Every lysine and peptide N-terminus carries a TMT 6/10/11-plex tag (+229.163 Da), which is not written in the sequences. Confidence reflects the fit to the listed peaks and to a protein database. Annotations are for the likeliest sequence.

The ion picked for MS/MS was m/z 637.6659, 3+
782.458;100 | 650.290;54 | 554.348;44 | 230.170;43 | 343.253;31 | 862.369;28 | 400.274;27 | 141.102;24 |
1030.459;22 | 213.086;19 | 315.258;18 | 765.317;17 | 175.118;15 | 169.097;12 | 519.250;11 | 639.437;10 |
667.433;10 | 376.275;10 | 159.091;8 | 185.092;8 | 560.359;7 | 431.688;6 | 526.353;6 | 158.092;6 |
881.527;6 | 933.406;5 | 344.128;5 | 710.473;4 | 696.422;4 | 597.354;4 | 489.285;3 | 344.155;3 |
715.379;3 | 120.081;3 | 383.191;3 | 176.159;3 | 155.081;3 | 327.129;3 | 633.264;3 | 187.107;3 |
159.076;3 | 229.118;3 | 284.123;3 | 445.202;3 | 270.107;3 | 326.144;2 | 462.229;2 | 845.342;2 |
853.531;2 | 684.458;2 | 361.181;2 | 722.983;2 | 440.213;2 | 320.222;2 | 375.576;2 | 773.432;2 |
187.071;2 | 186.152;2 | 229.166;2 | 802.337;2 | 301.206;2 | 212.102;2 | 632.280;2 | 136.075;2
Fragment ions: int. PA-CO (141.102), int. GP (155.081), y1-NH3 (158.092), int. GT (159.076), int. PA (169.097), y1 (175.118), int. PD-CO (185.092), int. GE (187.071), int. GPG (212.102), int. PD (213.086), int. ID (229.118), intact tag (230.170), int. APD (284.123), a1 (315.258), b1 (343.253), int. PDM (344.128), y3-NH3 (344.155), y3 (361.181), int. PGID (383.191), b2 (400.274), y8^2 (431.688), y4-NH3 (445.202), y4 (462.229), y5 (519.250), a4 (526.353), b4 (554.348), y6-H2O (632.280), y6-NH3 (633.264), a5 (639.437), y6 (650.290), b5 (667.433), y7 (765.317), b6 (782.458), y8-NH3 (845.342), a7 (853.531), y8 (862.369), b7 (881.527), y9 (933.406), y10 (1030.459)
Likeliest peptide: IGPGIDVPAPDMGTGER
Match confidence: 99%
PTMs: only the fixed ones; Elemental formula: C79[13C]4H136N21[15N]O27S; Bond coverage: 14 of 16; Observed mass: 1909.976 Da; Specificity: one end was not made by the enzyme; Order taken from the database: P3-G4, G15-E16

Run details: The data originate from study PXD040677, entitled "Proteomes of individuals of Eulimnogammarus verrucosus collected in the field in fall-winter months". Sample origin: Eulimnogammarus verrucosus. Proteins were subjected to digestion with trypsin. MS/MS acquired on Q Exactive HF. Fragment peaks have been charge-reduced to 1+ wherever their charge could be determined.